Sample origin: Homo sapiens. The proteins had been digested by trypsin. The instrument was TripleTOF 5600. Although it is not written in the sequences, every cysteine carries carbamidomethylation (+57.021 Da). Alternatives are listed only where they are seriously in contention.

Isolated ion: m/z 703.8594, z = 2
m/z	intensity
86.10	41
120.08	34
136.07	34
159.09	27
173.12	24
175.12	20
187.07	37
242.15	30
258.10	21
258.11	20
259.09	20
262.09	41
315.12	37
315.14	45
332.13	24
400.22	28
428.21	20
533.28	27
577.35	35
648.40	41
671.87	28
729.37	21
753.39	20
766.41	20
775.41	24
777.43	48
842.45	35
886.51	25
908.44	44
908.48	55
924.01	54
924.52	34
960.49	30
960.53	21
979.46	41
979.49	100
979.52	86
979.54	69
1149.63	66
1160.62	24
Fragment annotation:
- y9, 979.49
- y11, 1149.63
- y8, 908.48
- y7, 777.43
- b4, 315.14
- imm(L/I), 86.10
- y6, 648.40
- y5, 577.35
- b5, 428.21
- b3, 258.11
Potential peptides:
  DAAGIAMEAIAFAR, 0.90
Modified residues: none | Monoisotopic mass: 1405.7024 Da | Cleavages seen: 7 of 13 | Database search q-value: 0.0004 | Protein match: Signal recognition particle receptor subunit alpha (SRPRA, P08240) | Organism: Homo sapiens